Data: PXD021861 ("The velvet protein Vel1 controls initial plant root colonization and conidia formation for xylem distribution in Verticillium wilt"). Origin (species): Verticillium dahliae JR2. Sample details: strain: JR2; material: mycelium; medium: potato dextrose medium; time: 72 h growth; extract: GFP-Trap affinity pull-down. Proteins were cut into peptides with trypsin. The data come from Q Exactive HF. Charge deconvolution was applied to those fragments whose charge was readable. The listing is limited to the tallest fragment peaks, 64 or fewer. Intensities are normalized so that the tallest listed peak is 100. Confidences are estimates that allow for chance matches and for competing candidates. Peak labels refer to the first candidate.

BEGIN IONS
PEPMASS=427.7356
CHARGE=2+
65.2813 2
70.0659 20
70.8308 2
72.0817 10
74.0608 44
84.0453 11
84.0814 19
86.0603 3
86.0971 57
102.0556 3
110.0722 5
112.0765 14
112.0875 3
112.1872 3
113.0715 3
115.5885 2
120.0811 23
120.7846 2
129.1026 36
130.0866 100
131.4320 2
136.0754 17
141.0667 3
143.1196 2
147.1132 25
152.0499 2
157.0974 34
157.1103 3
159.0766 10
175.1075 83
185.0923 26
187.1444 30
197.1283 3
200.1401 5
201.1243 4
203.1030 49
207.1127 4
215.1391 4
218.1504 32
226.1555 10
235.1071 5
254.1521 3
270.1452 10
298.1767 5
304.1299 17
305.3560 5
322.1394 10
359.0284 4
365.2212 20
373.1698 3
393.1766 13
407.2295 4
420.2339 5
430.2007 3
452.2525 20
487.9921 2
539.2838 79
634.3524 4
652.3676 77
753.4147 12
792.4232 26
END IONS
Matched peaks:
y1-NH3 130.09
a2 175.11
y5 539.28
y6 652.37
L/I immonium 86.10
b2 203.10
a1 74.06
y1-H2O 129.10
y2 218.15
int TL-CO 187.14
b2-H2O 185.09
y1 147.11
F immonium 120.08
y4 452.25
y3 365.22
K-NH3 immonium 84.08
int SSF-H2O 304.13
int SSFA 393.18
y7 753.41
int SSF 322.14
y5 2+ 270.15
int SF 235.11
y2-H2O 200.14
b3-H2O 298.18
y2-NH3 201.12
int TL 215.14
int SF-CO 207.11
y6-H2O 634.35
int TL-H2O 197.13
Assignment: TTLSSFAK
Certainty: 99%
Modified residues: none
Molecular formula: C38H63N9O13
Error: +2.5 ppm
Explained intensity: 78%
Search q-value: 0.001
From protein: PCI domain-containing protein (BJF96_g430, A0A2J8CGU5)
Protein's organism: Verticillium dahliae
Order not fixed by the main ion series: none